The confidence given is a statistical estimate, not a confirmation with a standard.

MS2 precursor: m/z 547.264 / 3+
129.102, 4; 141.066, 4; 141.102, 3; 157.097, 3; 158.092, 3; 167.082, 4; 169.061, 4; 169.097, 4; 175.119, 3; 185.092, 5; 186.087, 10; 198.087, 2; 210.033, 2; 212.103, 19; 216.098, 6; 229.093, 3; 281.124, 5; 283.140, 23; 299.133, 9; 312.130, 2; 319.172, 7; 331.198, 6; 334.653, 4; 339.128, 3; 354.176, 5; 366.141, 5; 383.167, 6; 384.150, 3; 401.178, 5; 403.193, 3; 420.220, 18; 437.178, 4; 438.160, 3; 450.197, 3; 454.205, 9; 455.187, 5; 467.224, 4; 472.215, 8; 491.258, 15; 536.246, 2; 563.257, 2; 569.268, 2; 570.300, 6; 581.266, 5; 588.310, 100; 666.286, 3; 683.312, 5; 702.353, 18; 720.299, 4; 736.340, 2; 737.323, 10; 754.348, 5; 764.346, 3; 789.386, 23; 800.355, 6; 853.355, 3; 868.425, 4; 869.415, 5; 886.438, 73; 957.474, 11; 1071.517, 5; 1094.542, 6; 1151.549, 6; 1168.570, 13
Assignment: ANNTAPNAPSNPATGSR [high]
Modified residues: none
Monoisotopic mass: 1638.7710 Da
Intensity explained: 88%
Bonds covered: 13 of 16
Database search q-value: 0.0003
Observed mass: 1638.770 Da
Interpreted peaks:
175.12: y1
319.17: y3
420.22: y4
491.26: y5
588.31: y6
702.35: y7
789.39: y8
886.44: y9
957.47: y10
1071.52: y11
1168.57: y12
186.09: b2
401.18: b4
472.22: b5
569.27: b6
683.31: b7
754.35: b8
403.19: y4-NH3
570.30: y6-H2O
868.43: y9-H2O
869.42: y9-NH3
1151.55: y12-NH3
169.06: b2-NH3
383.17: b4-H2O
384.15: b4-NH3
454.21: b5-H2O
455.19: b5-NH3
666.29: b7-NH3
736.34: b8-H2O
737.32: b8-NH3
158.09: a2
141.10: int. AP-CO
157.10: int. PS-CO
167.08: int. PS-H2O
169.10: int. AP
185.09: int. PS
198.09: int. NT-H2O
212.10: int. PN
216.10: int. NT
229.09: int. NN
281.12: int. PSN-H2O
283.14: int. APN
299.13: int. PSN
354.18: int. APNA
467.22: int. PNAPS
581.27: int. PNAPSN

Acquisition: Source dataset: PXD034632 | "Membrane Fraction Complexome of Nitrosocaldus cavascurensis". The sample was taken from Candidatus Nitrosocaldus cavascurensis. The sample: material: cell membrane fraction; medium: freshwater medium with 1 mM ammonium chloride and 1 mM pyruvate; setting: bioreactor batch culture at 68 °C, pH 7.0; extract: n-dodecyl-beta-D-maltoside solubilized membrane proteins, blue-native PAGE gel bands. The peptides result from digestion with trypsin. Tandem mass spectra were obtained on Q Exactive HF. Processing: isotope clusters collapsed and converted to charge 1; other peaks left as measured.